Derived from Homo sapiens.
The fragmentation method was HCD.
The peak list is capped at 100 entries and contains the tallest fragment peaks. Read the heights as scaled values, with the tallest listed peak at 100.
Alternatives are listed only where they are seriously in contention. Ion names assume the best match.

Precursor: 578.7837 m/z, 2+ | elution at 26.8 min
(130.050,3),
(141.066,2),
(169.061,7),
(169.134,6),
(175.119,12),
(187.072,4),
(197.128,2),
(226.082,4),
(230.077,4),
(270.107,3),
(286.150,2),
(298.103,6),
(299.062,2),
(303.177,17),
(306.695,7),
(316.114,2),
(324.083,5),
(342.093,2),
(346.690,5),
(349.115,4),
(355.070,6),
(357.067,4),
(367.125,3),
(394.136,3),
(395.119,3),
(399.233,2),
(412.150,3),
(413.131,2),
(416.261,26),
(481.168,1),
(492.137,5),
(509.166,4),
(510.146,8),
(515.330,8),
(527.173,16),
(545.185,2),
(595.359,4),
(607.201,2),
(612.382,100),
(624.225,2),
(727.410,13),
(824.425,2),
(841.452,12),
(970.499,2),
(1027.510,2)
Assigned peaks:
m/z 175.119: y1
m/z 303.177: y2
m/z 416.261: y3
m/z 515.330: y4
m/z 612.382: y5
m/z 306.695: y5^2+
m/z 727.410: y6
m/z 841.452: y7
m/z 970.499: y8
m/z 1027.510: y9
m/z 187.072: b2
m/z 316.114: b3
m/z 545.185: b5
m/z 286.150: y2-NH3
m/z 399.233: y3-NH3
m/z 595.359: y5-NH3
m/z 824.425: y7-NH3
m/z 169.061: b2-H2O
m/z 298.103: b3-H2O
m/z 412.150: b4-H2O
m/z 413.131: b4-NH3
m/z 527.173: b5-H2O
m/z 624.225: b6-H2O
m/z 169.134: int(PV-CO)
m/z 197.128: int(PV)
m/z 230.077: int(ND)
Ranked matches:
#1 EGENDPVLQR 0.99
Molecular formula: C47H77N15O19 | Mass error: +0.7 ppm | Share of listed intensity explained: 80% | Bond coverage: 9 of 9 | Protein's organism: Homo sapiens | Measured neutral mass: 1155.553 Da | Residues whose order the peaks leave open: none